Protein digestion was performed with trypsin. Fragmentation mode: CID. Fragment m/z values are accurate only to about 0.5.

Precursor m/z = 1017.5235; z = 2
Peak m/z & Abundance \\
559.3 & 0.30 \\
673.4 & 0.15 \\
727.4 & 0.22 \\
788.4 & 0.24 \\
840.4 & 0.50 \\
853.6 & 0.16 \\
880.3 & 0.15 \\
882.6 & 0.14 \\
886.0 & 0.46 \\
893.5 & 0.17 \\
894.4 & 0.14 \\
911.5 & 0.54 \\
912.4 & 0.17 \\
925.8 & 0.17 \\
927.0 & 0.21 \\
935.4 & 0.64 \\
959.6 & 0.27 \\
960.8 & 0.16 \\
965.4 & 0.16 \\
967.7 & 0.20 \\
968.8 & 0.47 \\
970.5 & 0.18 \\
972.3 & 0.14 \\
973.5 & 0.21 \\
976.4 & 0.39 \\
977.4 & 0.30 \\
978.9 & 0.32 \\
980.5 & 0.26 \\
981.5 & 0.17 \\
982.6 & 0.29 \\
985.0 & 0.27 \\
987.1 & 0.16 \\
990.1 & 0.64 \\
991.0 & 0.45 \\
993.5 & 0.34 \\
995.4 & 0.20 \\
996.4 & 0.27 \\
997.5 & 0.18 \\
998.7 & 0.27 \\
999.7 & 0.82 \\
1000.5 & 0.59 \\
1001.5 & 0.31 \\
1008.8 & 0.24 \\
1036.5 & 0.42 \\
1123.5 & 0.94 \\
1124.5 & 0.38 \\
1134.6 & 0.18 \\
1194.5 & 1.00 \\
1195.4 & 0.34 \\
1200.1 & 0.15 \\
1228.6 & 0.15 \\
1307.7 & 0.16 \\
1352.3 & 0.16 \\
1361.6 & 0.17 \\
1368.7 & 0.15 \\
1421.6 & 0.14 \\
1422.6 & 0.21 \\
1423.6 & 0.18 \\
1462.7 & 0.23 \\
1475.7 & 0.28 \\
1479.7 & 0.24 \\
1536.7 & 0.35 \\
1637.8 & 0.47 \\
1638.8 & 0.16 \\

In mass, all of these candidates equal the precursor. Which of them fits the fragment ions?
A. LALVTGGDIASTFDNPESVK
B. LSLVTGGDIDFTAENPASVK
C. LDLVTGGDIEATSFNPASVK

A; LALVTGGDIASTFDNPESVK.

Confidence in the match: 0.99
Peak annotations:
mz,ion
559.3,y5
673.4,y6
727.4,b8
788.4,y7
840.4,b9
893.5,b10-H2O
911.5,b10
912.4,b10 M+1
935.4,y8
970.5,a11
980.5,b11-H2O
981.5,b11-H2O M+1
1036.5,y9
1123.5,y10
1124.5,y10 M+1
1194.5,y11
1195.4,y11 M+1
1228.6,b13-H2O
1307.7,y12
1361.6,b14
1422.6,y13
1423.6,y13 M+1
1462.7,y14-NH3
1475.7,b15
1479.7,y14
1536.7,y15
1637.8,y16
1638.8,y16 M+1